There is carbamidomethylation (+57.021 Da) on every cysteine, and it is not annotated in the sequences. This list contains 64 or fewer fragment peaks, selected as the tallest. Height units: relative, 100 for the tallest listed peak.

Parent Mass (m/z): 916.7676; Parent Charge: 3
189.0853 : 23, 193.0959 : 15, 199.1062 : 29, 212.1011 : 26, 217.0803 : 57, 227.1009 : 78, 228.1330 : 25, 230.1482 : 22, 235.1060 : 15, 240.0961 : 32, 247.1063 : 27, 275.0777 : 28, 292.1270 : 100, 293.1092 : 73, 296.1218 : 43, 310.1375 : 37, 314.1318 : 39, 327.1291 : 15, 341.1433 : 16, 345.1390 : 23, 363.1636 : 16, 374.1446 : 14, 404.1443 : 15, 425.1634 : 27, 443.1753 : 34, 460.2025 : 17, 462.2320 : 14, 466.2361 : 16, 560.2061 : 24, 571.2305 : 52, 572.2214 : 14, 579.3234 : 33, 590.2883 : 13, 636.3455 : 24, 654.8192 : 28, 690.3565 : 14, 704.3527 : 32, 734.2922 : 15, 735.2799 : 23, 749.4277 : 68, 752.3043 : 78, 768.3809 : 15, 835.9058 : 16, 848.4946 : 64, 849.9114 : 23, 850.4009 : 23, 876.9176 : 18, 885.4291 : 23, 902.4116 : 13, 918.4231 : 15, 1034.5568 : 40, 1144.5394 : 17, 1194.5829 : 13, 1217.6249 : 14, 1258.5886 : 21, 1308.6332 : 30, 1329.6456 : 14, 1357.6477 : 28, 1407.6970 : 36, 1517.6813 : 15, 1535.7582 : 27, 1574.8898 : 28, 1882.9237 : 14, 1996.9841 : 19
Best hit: VTQHLGIVGECNVQYALNPESEQY
Certainty: very strong
Matched intensity: 77% | Cleavages seen: 15 of 23 | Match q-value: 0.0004 | From protein: Multifunctional protein CAD (CAD, P27708) | Organism: Homo sapiens | Order not shown by the fragments: V1-H4, G9-E10, P19-E22, Q23-Y24
Labelled peaks: 292.13 is y2-H2O; 752.30 is y6; 227.10 is int PE; 293.11 is y2-NH3; 749.43 is b7; 848.49 is b8; 217.08 is int ES; 571.23 is int PESEQ; 296.12 is int PES-H2O; 1034.56 is b10; 314.13 is int PES; 310.14 is y2; 1407.70 is b13; 443.18 is int PESE; 579.32 is b5; 704.35 is b13^2+; 1308.63 is b12; 199.11 is int PE-CO; 275.08 is int CN; 654.82 is b12^2+; 1535.76 is b14; 212.10 is int NP; 228.13 is int VQ; 636.35 is b6; 735.28 is y6-NH3; 849.91 is b15^2+; 189.09 is int ES-CO; 885.43 is b16^2+; 345.14 is int SEQ; 1996.98 is b18; 876.92 is b16-NH3^2+; 341.14 is int NPE; 363.16 is int QYA; 466.24 is b4; 734.29 is y6-H2O; 235.11 is int YA; 768.38 is b14^2+; 327.13 is int SEQ-H2O; 462.23 is int VQYA; 1882.92 is b17; 374.14 is int CNV; 1194.58 is b11

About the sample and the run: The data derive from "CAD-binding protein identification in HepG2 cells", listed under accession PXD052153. The sample was obtained from Homo sapiens. Recorded for this sample: strain: HepG2; material: cell lysate; genotype: stable expression of FLAG-tagged CAD; treatment: pull-down with bait FLAG-CAD; extract: anti-FLAG M2 affinity purification, on-bead tryptic digest. The peptides come from proteins digested with trypsin. The spectra come from Q Exactive, and fragmentation was by HCD.